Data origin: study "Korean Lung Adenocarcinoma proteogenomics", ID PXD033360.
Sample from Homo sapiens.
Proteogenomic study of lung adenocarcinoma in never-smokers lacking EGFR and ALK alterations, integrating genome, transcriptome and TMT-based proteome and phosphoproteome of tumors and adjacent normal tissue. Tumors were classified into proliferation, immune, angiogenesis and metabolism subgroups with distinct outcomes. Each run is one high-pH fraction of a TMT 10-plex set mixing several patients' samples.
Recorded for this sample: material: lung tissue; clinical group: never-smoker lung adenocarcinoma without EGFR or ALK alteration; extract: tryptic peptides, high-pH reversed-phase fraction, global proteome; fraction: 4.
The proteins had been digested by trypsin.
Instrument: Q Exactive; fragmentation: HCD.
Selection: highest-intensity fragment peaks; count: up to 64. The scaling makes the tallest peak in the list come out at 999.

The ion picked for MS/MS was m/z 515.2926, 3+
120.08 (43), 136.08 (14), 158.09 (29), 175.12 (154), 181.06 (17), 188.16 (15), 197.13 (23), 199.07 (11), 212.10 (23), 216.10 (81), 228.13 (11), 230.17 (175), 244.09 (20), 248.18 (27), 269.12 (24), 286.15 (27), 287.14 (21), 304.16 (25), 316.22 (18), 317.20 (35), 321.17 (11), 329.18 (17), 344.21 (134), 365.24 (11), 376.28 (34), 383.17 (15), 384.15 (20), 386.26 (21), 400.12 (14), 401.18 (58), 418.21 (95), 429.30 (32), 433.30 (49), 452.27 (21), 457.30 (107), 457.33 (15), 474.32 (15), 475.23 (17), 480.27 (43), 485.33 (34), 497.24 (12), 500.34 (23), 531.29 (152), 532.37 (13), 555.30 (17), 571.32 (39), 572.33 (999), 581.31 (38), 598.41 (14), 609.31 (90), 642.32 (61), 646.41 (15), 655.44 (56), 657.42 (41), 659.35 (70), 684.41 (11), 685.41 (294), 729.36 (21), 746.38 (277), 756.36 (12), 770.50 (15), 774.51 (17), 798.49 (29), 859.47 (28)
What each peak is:
- y1 +R, 175.12
- y2 +E, 304.16
- y3 +N, 418.21
- y4 +L, 531.29
- y5 +Q, 659.35
- y6 +S, 746.38
- y7 +L, 859.47
- b1 +[+229.1629]-N, 344.21
- b2 +L, 457.30
- b3 +D, 572.33
- b4 +L, 685.41
- b5 +L, 798.49
- y1-17, 158.09
- y2-18, 286.15
- y2-17, 287.14
- y3-17, 401.18
- y5-17, 642.32
- y5-18^2, 321.17
- y6-17, 729.36
- b3-17, 555.30
- a1, 316.22
- a2, 429.30
- a4, 657.42
- a5, 770.50
- SQ internal, 216.10
- LN internal, 228.13
- NE internal, 244.09
- LSQ internal, 329.18
- whole tag, 230.17
Peptide candidates:
1. [+229.1629]-NLDLLSQLNER, 99%
Modified residues: a TMT 6/10/11-plex tag on the N-terminus | Chemical formula: C63[13C]4H115N18[15N]O22 | Theoretical neutral mass: 1542.8569 Da | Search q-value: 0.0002 | Protein match: Rab5 GDP/GTP exchange factor (RABGEF1, Q9UJ41) | Species: Homo sapiens | Order not shown by the fragments: none